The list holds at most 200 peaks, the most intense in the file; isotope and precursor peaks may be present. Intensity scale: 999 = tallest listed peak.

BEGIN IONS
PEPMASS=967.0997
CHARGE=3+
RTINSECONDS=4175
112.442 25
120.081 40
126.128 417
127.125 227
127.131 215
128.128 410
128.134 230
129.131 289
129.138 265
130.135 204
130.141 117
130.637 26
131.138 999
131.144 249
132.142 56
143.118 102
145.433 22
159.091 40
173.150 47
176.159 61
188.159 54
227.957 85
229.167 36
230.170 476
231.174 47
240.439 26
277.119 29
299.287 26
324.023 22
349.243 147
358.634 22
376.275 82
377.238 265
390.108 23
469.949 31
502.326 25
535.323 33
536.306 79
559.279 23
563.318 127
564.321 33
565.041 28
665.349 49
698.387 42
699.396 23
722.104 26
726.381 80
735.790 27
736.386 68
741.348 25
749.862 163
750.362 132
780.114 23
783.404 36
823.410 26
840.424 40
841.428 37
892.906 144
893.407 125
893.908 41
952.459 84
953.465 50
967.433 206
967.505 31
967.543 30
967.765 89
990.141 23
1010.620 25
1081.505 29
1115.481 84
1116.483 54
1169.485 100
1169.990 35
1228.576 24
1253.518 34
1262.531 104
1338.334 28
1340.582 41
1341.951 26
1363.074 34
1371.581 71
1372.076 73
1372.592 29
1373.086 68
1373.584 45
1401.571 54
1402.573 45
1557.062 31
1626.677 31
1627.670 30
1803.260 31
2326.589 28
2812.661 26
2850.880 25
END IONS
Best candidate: [TMT6plex]-FWYGGC[Carbamidomethyl]DGNDNRFESEAEC[Carbamidomethyl]K[TMT6plex]
Chance of being right: 99%
Mods: a TMT 6/10/11-plex tag on the N-terminus, carbamidomethylation on C6, carbamidomethylation on C19 and a TMT 6/10/11-plex tag on K20 | Chemical formula: C119[13C]8H181N31[15N]2O41S2 | Calculated mass: 2898.2743 Da | Precursor mass error: +1.0 ppm | Matched intensity: 77% | Cleavages seen: 14 of 19 | Taxon: Drosophila melanogaster | Measured neutral mass: 2898.277 Da
Interpreted peaks:
120.08 Imm-F
126.13 tag reporter
127.13 tag reporter
127.13 tag reporter
128.13 tag reporter
128.13 tag reporter
129.13 tag reporter
129.14 tag reporter
130.14 tag reporter
130.14 tag reporter
131.14 tag reporter
131.14 tag reporter
132.14 tag reporter isotope
159.09 Imm-W
230.17 cleaved tag
231.17 cleaved tag isotope
277.12 FE internal
349.24 a1
376.28 y1
377.24 b1
390.11 GGC[Carbamidomethyl]D internal
535.32 a2
536.31 y2
563.32 b2
564.32 b2 isotope
665.35 y3
698.39 a3
699.40 a3 isotope
726.38 b3
736.39 y4
741.35 y10-17^2
749.86 y10^2
750.36 y10^2 isotope
783.40 b4
840.42 b5
841.43 b5 isotope
892.91 y13^2
893.41 y13^2 isotope
893.91 y13^2 2nd isotope
952.46 y6
953.47 y6 isotope
1081.51 y7
1115.48 b7
1116.48 b7 isotope
1228.58 y8
1373.58 a10
1401.57 b10
1402.57 b10 isotope

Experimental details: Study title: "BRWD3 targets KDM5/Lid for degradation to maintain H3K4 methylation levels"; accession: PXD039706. The sample was obtained from Drosophila melanogaster. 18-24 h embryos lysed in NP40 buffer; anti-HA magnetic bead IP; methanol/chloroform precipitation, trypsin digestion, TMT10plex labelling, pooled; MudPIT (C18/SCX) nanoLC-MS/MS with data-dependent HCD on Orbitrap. Experimental condition: material: embryos; time: 18-24 h after egg laying; extract: anti-HA immunoprecipitation; mixed conditions: BRWD3-HA IP and Oregon-R control IP, 3 replicates each. Enzyme: trypsin. Instrument and fragmentation method: Orbitrap Fusion, HCD.